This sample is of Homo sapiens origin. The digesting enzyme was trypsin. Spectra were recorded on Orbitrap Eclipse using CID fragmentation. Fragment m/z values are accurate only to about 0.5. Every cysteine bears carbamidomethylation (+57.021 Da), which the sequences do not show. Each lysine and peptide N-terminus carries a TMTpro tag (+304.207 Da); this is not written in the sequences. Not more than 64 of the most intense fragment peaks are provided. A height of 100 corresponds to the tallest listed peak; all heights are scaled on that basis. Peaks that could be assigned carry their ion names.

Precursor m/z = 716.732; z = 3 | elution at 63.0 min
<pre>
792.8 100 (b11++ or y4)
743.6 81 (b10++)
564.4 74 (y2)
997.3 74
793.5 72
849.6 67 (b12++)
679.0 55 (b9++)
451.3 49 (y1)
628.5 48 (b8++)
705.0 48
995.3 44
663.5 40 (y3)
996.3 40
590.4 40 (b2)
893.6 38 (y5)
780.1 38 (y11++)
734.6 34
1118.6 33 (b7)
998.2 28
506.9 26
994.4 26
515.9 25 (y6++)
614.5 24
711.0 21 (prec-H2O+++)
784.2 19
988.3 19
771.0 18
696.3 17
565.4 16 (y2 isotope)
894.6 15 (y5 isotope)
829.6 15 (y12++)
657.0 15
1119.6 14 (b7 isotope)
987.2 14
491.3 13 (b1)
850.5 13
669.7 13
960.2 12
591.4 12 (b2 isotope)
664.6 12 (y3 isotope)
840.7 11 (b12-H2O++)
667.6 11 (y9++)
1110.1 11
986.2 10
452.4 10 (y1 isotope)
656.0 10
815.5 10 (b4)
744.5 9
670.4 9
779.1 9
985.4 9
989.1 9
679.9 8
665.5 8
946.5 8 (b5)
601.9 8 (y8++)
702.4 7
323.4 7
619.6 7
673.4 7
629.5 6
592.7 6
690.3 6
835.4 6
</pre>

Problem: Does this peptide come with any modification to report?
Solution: No, nothing to report.

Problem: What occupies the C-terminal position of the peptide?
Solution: Lysine, symbol K.

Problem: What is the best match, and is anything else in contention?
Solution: WVPQMGDHTEVLK
Posterior probability: 0.99